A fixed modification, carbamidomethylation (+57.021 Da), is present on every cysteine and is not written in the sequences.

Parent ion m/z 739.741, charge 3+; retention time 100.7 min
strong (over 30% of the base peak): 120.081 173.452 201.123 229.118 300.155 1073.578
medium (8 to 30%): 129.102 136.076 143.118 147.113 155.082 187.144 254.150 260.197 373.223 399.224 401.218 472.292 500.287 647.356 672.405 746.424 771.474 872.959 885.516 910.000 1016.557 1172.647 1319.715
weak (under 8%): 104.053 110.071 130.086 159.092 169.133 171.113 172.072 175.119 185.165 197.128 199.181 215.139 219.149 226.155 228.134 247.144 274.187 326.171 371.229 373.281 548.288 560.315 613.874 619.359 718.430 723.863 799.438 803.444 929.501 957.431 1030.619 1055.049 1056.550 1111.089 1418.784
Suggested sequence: DIAVPGVFVFVGMNVNNAILK 0.99
Chemical formula: C103H165N25O27S | Monoisotopic mass: 2216.2027 Da | Bond coverage: 14 of 20 | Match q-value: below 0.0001 | Taxon: Sulfurospirillum multivorans | Residues the ladder does not order: D1-I2, P5-F8, N16-A18
Ion assignments:
M immonium	104.053
F immonium	120.081
y1-H2O	129.102
y1-NH3	130.086
AV-CO internal	143.118
y1	147.113
PG internal	155.082
VP-CO internal	169.133
AV internal	171.113
y3 2+	187.144
VP internal	197.128
a2	201.123
VF-CO internal	219.149
b2	229.118
VF internal	247.144
VPG internal	254.150
y2	260.197
b3	300.155
a4	371.229
y3	373.281
b4	399.224
PGVF internal	401.218
PGVFV internal	500.287
PGVFVF internal	647.356
y6	672.405
y7	771.474
b8	799.438
y8	885.516
y17 2+	910.000
y9	1016.557
y10-NH3	1056.550
y10	1073.578
y11	1172.647
y12	1319.715
y13	1418.784

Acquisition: Species listed for the study: Sulfurospirillum multivorans and Sulfurospirillum cavolei NBRC 109482. Experimental condition: material: cells; extract: crude extract, short SDS gel cleanup. Protein cleavage by trypsin. Instrument = Orbitrap Fusion; fragmentation = HCD.